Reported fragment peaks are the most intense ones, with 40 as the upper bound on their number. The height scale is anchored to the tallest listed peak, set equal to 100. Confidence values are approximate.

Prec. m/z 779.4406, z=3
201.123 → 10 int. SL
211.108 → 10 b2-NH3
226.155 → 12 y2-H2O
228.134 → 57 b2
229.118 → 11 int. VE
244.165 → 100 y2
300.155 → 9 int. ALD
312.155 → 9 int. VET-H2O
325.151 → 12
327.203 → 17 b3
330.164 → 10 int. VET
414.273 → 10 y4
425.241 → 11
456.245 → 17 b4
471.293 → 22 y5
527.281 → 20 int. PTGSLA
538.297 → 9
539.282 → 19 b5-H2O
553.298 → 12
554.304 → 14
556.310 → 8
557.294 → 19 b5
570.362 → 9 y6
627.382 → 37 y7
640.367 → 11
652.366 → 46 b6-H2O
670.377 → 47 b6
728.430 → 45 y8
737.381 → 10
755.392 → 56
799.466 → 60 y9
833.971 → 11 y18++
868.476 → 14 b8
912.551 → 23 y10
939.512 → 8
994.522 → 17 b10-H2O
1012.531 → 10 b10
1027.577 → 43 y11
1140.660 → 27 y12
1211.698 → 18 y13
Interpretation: VQVETIPTGSLALDIATGVGGIPK
Match probability: 99%
Runners-up: none found
Mods: none
Monoisotopic mass: 2335.2999 Da
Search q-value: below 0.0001
Protein: Protein RecA (recA, O67905)
Measured neutral mass: 2335.300 Da
Order not fixed by the main ion series: V1-Q2, P7-T8, G9-S10, G21-I22, P23-K24

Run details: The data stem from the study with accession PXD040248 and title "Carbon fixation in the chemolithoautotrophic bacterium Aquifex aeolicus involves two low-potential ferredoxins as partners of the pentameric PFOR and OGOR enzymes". Species sampled: Aquifex aeolicus. Conditions of this sample: strain: VF5; material: cells; medium: SME mineral medium with thiosulfate under H2/CO2; time: late exponential phase; extract: total protein extract (5% SDS), S-Trap digestion. Protease used: trypsin. Precursors were fragmented using HCD; instrument: Q Exactive.